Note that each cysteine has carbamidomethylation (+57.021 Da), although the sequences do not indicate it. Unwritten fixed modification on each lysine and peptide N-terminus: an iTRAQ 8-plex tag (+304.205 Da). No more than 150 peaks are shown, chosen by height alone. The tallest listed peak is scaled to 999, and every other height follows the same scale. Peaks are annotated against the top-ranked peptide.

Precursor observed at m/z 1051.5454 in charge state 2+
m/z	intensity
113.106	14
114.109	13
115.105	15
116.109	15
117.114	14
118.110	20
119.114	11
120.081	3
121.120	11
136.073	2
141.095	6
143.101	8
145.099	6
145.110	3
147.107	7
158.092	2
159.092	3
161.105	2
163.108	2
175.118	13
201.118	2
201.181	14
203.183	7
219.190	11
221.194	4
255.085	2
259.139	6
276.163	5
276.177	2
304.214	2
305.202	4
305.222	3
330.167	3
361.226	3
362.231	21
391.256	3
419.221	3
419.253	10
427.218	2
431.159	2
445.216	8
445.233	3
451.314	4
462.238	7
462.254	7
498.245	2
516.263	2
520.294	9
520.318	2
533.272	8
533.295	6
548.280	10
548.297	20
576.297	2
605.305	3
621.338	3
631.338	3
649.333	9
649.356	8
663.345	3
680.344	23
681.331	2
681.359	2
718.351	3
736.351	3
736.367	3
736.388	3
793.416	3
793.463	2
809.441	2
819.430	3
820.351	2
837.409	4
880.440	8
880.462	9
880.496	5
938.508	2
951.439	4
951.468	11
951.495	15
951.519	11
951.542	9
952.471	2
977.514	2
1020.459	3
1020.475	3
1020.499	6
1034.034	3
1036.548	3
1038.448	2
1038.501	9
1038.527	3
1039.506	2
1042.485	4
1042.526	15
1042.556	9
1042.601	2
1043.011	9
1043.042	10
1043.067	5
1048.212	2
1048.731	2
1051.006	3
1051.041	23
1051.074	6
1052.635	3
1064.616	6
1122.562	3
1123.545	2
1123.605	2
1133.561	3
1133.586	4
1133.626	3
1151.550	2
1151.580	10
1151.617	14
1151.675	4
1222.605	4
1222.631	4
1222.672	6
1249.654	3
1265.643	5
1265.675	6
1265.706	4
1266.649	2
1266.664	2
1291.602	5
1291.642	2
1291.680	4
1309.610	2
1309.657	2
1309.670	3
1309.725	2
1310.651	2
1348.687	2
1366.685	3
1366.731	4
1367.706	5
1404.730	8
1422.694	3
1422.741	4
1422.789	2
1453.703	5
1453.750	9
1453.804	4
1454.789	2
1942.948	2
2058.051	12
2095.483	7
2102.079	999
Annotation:
| m/z | ion |
|---|---|
| 113.106 | tag reporter |
| 114.109 | tag reporter |
| 115.105 | tag reporter |
| 116.109 | tag reporter |
| 117.114 | tag reporter |
| 118.110 | tag reporter |
| 119.114 | tag reporter |
| 121.120 | tag reporter |
| 158.092 | y1-NH3 |
| 159.092 | imm(W) |
| 175.118 | y1 |
| 259.139 | y2-NH3 |
| 276.163 | y2 |
| 362.231 | b1 |
| 391.256 | a2 |
| 419.253 | b2 |
| 445.216 | y3-NH3 |
| 462.238 | y3 |
| 516.263 | y4-NH3 |
| 520.294 | a3 |
| 533.272 | y4 |
| 548.297 | b3 |
| 631.338 | b4-H2O |
| 649.333 | b4 |
| 680.344 | y5 |
| 736.367 | b5 |
| 837.409 | b6 |
| 880.462 | y7 |
| 951.468 | b7 |
| 951.495 | y8 |
| 1020.475 | b8-H2O |
| 1038.501 | b8 |
| 1039.506 | b8 13C |
| 1042.526 | p-H2O++ |
| 1043.042 | p-NH3++ |
| 1133.561 | b9-H2O |
| 1151.580 | b9 |
| 1151.617 | y10 |
| 1222.605 | b10 |
| 1265.643 | y11 |
| 1266.649 | y11 13C |
| 1291.642 | b11-H2O |
| 1309.657 | b11 |
| 1310.651 | b11 13C |
| 1348.687 | y12-H2O |
| 1366.685 | y12 |
| 1404.730 | b12-H2O |
| 1422.741 | b12 |
| 1453.750 | y13 |
| 2102.079 | p |
Best hit: GGETSTNSIASIFAWTR
Match confidence: high, 90%
Also possible: none found
Chemical formula: C85[13C]7H144N25[15N]O30
Calculated mass: 2101.0747 Da
Matched intensity: 77%
Bonds covered: 16 of 16
Protein: Isocitrate dehydrogenase [NADP] (Ahy_A07g032256, A0A444YCA5)
Location: 323-339
Taxon: Arachis hypogaea
Neutral mass: 2101.076 Da

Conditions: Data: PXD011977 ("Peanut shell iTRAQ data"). Taxon: Arachis hypogaea. Sample details: run type: fraction series; material: shell; extract: high-pH reversed-phase peptide fraction; itraq channels: mixed treatment conditions. Protein cleavage by trypsin. The mass spectrometer was TripleTOF 5600.